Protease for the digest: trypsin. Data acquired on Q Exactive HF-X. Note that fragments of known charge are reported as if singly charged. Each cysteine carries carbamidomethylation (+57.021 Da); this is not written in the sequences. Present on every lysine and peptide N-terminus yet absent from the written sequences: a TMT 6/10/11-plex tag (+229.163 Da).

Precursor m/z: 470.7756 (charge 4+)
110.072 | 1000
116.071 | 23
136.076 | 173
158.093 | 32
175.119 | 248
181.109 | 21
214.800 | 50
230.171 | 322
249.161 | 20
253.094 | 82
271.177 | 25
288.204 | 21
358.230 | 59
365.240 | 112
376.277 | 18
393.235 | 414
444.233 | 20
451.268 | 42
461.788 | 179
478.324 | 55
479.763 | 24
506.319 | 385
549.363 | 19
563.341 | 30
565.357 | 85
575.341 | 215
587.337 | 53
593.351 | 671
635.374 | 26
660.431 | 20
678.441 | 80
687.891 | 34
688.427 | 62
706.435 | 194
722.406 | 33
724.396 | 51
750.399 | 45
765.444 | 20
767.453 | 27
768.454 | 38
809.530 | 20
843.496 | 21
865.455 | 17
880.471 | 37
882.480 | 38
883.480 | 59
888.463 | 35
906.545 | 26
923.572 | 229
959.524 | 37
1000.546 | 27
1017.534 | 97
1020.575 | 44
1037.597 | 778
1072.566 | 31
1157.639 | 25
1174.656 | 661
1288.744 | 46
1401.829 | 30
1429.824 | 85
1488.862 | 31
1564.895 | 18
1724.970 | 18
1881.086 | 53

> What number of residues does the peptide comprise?
Residue count: 11.

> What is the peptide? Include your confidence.
YLSLHDNKYIR
Confidence in the match: 99%

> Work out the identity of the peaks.
imm H	110.072
imm Y	136.076
y1-NH3	158.093
y1	175.119
whole tag	230.171
int HD	253.094
y2-NH3	271.177
y2	288.204
a1	365.240
b1	393.235
y3	451.268
y5++	461.788
a2	478.324
b6++	479.763
b2	506.319
a3	565.357
b3-H2O	575.341
int DNK	587.337
b3	593.351
y8-H2O++	635.374
a4	678.441
y9++	687.891
b4-H2O	688.427
b4	706.435
int HDNK	724.396
int DNKY	750.399
b5	843.496
y6-NH3	1020.575
y6	1037.597
b7	1072.566
y7-NH3	1157.639
y7	1174.656
a8	1401.829
b8	1429.824